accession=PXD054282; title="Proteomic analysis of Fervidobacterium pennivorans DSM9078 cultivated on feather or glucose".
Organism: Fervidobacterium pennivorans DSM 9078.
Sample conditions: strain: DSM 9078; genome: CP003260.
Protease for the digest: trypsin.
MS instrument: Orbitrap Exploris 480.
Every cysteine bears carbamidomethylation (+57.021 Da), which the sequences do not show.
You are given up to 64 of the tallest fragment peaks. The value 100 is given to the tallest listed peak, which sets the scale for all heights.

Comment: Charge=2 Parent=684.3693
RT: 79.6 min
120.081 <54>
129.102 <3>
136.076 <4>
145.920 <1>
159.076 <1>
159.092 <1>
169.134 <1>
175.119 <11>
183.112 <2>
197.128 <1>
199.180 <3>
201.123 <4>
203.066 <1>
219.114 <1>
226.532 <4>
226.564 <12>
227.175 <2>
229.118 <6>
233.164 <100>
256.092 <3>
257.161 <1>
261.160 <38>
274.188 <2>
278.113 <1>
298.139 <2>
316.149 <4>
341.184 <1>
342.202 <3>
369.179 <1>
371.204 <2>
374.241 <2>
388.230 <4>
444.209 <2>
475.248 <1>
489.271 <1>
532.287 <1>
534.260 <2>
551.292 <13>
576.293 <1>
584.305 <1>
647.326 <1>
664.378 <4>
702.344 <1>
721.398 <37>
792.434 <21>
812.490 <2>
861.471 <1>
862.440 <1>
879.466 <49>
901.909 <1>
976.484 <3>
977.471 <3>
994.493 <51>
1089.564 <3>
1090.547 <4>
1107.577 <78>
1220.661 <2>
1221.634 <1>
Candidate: FILDSAGLYNVR
How sure: 99%
Could also be: nothing close
Mods: none | Molecular formula: C63H98N16O18 | Monoisotopic mass: 1366.7245 Da | Precursor error: -0.3 ppm | Share of listed intensity explained: 92% | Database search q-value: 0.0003 | Protein's organism: Fervidobacterium pennivorans | Observed mass: 1366.724 Da | Residues the ladder does not order: none
Matched peaks: 120.081 = imm. F | 136.076 = imm. Y | 159.076 = SA internal | 175.119 = y1+ | 199.180 = IL-CO internal | 201.123 = LD-CO internal | 203.066 = DS internal | 227.175 = IL internal | 229.118 = LD internal | 233.164 = a2+ | 257.161 = y2-NH3+ | 261.160 = b2+ | 274.188 = y2+ | 278.113 = YN internal | 298.139 = LDS-H2O internal | 316.149 = LDS internal | 342.202 = ILD internal | 371.204 = y3-NH3+ | 374.241 = b3+ | 388.230 = y3+ | 489.271 = b4+ | 534.260 = y4-NH3+ | 551.292 = y4+ | 664.378 = y5+ | 721.398 = y6+ | 792.434 = y7+ | 862.440 = y8-NH3+ | 879.466 = y8+ | 976.484 = y9-H2O+ | 977.471 = y9-NH3+ | 994.493 = y9+ | 1089.564 = y10-H2O+ | 1090.547 = y10-NH3+ | 1107.577 = y10+ | 1220.661 = y11+